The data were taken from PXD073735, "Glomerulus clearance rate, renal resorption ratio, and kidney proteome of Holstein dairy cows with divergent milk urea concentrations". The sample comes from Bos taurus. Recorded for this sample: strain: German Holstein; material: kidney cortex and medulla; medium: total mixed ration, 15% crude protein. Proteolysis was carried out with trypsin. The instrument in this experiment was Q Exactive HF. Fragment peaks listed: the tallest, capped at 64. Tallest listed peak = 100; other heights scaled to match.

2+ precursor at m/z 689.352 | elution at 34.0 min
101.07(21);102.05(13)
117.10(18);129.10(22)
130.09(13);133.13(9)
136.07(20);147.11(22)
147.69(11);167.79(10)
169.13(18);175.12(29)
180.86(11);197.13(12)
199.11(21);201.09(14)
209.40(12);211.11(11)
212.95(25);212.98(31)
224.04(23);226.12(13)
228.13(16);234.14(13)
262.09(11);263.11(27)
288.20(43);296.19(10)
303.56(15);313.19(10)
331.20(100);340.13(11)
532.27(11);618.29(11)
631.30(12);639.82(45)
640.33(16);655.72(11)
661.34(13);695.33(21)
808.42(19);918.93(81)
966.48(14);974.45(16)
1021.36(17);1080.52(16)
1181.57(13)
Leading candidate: VPTNSAFGSSVPSK, very high
PTMs: none
Chemical formula: C60H96N16O21
Calculated mass: 1376.6936 Da
Explained intensity: 37%
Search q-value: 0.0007
Neutral mass: 1376.689 Da
Order taken from the database: S5-A6, G8-V11
Annotated peaks: 147.11 (y1); 234.14 (y2); 331.20 (y3); 661.34 (y7); 808.42 (y8); 966.48 (y10); 1080.52 (y11); 1181.57 (y12); 639.82 (y13^2); 197.13 (b2); 129.10 (y1-H2O); 130.09 (y1-NH3); 313.19 (y3-H2O); 532.27 (y11-NH3^2); 631.30 (y13-NH3^2); 169.13 (a2)